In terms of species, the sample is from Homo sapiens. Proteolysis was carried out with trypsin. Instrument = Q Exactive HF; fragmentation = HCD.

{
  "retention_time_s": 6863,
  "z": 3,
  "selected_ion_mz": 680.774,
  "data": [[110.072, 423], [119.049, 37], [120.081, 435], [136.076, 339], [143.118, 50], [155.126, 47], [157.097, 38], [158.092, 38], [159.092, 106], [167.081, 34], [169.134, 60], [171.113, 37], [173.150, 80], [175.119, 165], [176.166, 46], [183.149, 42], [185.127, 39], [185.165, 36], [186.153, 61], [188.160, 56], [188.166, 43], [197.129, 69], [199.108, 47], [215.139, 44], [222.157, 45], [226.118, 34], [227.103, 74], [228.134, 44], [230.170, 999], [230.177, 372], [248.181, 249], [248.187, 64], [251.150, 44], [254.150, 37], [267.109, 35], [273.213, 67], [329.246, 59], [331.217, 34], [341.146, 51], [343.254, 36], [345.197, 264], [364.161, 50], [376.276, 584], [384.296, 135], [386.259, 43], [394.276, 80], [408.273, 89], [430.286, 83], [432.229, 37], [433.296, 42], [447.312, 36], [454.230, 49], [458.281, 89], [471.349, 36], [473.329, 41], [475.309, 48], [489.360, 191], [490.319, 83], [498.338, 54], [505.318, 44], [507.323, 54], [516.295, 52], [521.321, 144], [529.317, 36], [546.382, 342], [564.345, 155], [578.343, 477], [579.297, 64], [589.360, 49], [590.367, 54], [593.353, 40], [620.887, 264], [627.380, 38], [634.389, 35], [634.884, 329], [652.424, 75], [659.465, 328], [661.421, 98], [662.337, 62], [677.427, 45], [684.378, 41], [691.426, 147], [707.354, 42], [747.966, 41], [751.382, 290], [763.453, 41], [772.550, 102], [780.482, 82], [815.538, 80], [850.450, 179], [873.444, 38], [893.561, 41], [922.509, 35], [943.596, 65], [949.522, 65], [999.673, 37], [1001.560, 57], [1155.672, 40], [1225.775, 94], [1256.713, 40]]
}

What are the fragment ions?
230.17 = whole tag; 341.15 = int. PEN; 345.20 = b1+; 376.28 = y1+; 408.27 = b3++; 430.29 = a2+; 454.23 = int. PENL; 458.28 = b2+; 471.35 = y2-H2O+; 489.36 = y2+; 521.32 = b5++; 546.38 = y3+; 578.34 = b6++; 634.88 = b7++; 659.47 = y4+; 691.43 = b8++; 747.97 = b9++; 772.55 = y5+; 815.54 = b3+; 999.67 = y7+; 1155.67 = b6+; 1225.78 = y9+

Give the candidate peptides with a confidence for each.
[TMT6plex]-DIK[TMT6plex]PENLLLGLK[TMT6plex], 99%